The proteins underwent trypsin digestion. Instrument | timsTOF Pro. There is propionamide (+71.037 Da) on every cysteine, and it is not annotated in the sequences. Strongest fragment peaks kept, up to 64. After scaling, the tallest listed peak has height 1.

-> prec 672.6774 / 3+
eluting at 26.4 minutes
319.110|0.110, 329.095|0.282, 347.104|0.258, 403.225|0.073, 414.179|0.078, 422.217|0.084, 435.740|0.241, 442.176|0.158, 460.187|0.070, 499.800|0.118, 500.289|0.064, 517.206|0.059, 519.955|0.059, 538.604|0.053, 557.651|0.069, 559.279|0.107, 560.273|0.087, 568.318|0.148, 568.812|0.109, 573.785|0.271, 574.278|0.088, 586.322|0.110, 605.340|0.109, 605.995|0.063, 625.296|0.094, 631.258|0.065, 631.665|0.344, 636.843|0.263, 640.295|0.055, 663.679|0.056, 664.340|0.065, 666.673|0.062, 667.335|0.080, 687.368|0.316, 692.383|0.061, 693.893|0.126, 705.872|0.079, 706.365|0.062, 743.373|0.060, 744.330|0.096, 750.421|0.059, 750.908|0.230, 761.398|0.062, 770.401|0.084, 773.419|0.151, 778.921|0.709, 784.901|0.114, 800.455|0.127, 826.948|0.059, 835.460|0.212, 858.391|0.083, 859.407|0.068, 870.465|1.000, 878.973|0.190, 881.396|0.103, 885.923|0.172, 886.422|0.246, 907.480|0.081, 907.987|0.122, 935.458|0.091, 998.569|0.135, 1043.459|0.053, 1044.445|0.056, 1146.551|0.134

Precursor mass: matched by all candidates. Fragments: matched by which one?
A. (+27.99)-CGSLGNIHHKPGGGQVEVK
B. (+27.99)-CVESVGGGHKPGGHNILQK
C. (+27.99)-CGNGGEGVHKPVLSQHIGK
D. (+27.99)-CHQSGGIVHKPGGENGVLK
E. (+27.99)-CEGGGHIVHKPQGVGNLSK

A = (+27.99)-CGSLGNIHHKPGGGQVEVK. How many b and y ions does each candidate match? 21 for A, 2 for B, 3 for C, 10 for D and 2 for E.

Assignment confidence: 85%
Peak assignments: 319.110 -> a3; 329.095 -> b3-H2O; 347.104 -> b3; 403.225 -> int HHK; 422.217 -> int GNIH; 435.740 -> y9++; 442.176 -> b4-H2O; 460.187 -> b4; 517.206 -> b5; 568.318 -> y11++; 573.785 -> b10++; 586.322 -> y17+++; 631.258 -> b6; 636.843 -> y12++; 666.673 -> precursor-H2O+++; 744.330 -> b7; 750.421 -> y14++; 770.401 -> y15-NH3++; 773.419 -> y8; 778.921 -> y15++; 826.948 -> y16-NH3++; 835.460 -> y16++; 870.465 -> y9; 878.973 -> y17++; 881.396 -> b8; 885.923 -> b17++; 886.422 -> b17++ M+1; 907.480 -> y18++; 907.987 -> y18++ M+1; 935.458 -> b18++; 998.569 -> y10; 1146.551 -> b10